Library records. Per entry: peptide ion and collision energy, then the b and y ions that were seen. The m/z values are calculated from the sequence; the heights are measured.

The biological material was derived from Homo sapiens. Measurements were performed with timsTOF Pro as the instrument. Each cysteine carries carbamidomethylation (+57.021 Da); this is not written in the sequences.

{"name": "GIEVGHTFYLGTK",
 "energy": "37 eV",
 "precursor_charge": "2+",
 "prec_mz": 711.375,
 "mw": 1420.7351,
 "mzs": [300.155, 305.182, 418.266, 456.245, 581.329, 694.352, 728.398, 829.445, 966.504, 1004.484, 1023.526, 1117.568, 1122.594, 1174.589, 1251.637, 1275.637],
 "intensities": [627, 736, 503, 519, 589, 511, 666, 349, 550, 999, 991, 720, 434, 534, 325, 635],
 "ann": ["b3", "y3", "y4", "b5", "y5", "b7", "y6", "y7", "y8", "b9", "y9", "b10", "y10", "b11", "y11", "b12"]}

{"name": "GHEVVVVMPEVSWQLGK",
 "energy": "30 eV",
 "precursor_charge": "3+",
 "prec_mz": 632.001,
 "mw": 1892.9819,
 "mzs": [423.199, 426.226, 445.277, 522.267, 522.280, 621.336, 631.356, 720.404, 817.457, 851.444, 874.445, 1043.552, 1174.593, 1273.661],
 "intensities": [507, 845, 925, 999, 970, 610, 536, 529, 588, 551, 588, 698, 162, 441],
 "ann": ["b4", "b8^2", "y4", "b5", "y9^2", "b6", "y5", "b7", "y7", "b8", "b16^2", "y9", "y10", "y11"]}

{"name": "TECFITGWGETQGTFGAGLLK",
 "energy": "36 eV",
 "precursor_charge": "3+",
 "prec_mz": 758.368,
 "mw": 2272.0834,
 "mzs": [373.281, 391.128, 430.302, 538.197, 546.806, 558.361, 651.281, 705.429, 752.328, 806.477, 863.499, 941.989, 991.557, 995.429, 1092.605, 1181.493],
 "intensities": [835, 999, 492, 599, 963, 507, 371, 357, 578, 649, 578, 970, 450, 228, 243, 692],
 "ann": ["y3", "b3", "y4", "b4", "y11^2", "y6", "b5", "y7", "b6", "y8", "y9", "y18^2", "y10", "b8", "y11", "b10"]}